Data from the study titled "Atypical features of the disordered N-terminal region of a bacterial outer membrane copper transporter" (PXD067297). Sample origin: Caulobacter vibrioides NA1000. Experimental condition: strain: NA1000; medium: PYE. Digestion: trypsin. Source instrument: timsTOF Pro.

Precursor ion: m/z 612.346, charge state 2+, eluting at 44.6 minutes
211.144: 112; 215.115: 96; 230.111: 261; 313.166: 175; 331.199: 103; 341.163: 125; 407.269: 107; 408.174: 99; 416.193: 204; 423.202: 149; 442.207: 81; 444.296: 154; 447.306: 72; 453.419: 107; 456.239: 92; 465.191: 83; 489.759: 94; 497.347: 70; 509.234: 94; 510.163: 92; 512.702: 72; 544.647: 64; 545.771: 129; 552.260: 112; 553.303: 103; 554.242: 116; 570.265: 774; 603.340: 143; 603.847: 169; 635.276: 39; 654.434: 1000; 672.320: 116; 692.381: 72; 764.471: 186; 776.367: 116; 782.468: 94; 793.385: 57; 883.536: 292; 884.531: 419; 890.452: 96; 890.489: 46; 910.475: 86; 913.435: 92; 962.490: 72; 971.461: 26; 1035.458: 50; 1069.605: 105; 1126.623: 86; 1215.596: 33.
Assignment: PGWTQPIIVGR
Est. probability: 99%
Formula: C57H90N16O14; Calculated monoisotopic mass: 1222.6822 Da; Cleavages seen: 6 of 10; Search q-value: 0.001; Protein: Isocitrate dehydrogenase [NADP] (CCNA_02607, A0A0H3C9I5); Location: 122-132; Protein's organism: Caulobacter vibrioides; Neutral mass: 1222.677 Da; Residues the ladder does not order: P6-I7, I8-R11
Matched peaks:
m/z 444.296: y4
m/z 654.434: y6 +PI
m/z 883.536: y8 +TQ
m/z 1069.605: y9 +W
m/z 1126.623: y10 +G
m/z 341.163: b3 +PGW
m/z 442.207: b4 +T
m/z 570.265: b5 +Q
m/z 215.115: y2-NH3
m/z 552.260: b5-H2O
m/z 313.166: a3
m/z 603.340: parent-H2O++
m/z 211.144: PI internal
m/z 230.111: TQ internal
m/z 416.193: WTQ internal
m/z 603.847: parent-H2O++ isotope